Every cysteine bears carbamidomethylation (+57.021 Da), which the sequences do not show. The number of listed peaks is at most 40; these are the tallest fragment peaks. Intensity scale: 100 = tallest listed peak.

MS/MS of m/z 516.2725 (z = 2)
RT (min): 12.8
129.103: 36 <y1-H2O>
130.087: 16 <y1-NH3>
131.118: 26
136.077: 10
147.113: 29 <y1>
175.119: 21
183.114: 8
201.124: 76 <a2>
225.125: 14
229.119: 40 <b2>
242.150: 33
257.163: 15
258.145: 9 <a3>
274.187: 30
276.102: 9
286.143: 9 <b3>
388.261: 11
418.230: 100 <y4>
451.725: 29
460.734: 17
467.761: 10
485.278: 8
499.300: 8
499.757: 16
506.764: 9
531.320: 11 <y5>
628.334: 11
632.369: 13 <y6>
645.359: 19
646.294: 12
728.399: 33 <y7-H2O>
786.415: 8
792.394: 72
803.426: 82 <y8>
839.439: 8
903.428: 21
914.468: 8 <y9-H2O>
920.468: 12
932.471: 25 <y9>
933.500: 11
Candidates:
  VEGNTLPSSK: confident
Modifications: none
Monoisotopic mass: 1030.5295 Da
Precursor error: +0.9 ppm
Explained intensity: 52%
Residues whose order the peaks leave open: P7-S9

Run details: Peptides were generated by digestion with trypsin. The instrument was LTQ Orbitrap Elite, and the fragmentation method was HCD.